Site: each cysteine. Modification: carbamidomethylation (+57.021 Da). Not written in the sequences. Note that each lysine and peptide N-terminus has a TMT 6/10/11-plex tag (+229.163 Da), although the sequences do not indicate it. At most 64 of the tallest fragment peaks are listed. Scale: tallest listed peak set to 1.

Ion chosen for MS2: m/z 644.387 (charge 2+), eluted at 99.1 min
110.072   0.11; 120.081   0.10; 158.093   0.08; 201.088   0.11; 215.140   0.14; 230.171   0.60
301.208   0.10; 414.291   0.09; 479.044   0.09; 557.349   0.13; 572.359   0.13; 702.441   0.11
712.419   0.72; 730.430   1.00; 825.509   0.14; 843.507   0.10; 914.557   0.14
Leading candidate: AITGASLAEIL
Assignment confidence: 0.99
Modifications: only the fixed ones | Chemical formula: C55[13C]4H103N12[15N]O18 | Theoretical neutral mass: 1286.7649 Da | Share of listed intensity explained: 84% | Backbone bonds with an ion: 6 of 10 | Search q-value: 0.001 | Organism: Danio rerio | Neutral mass: 1286.759 Da | Order not shown by the fragments: T3-G4, A5-S6, E9-L11
Fragment matches: {"301.208": "b1+", "414.291": "b2+", "572.359": "b4+", "730.430": "b6+", "843.507": "b7+", "914.557": "b8+", "712.419": "b6-H2O+", "825.509": "b7-H2O+", "201.088": "internal AE", "215.140": "internal IT", "230.171": "whole tag"}

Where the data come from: Sample from Danio rerio. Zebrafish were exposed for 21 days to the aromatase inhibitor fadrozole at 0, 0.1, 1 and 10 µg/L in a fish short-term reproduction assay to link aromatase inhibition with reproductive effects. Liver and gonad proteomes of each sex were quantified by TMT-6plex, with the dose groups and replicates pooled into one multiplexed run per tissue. Sample details: material: liver; time: 21 days exposure. Proteins were proteolysed with trypsin. Spectra from Q Exactive.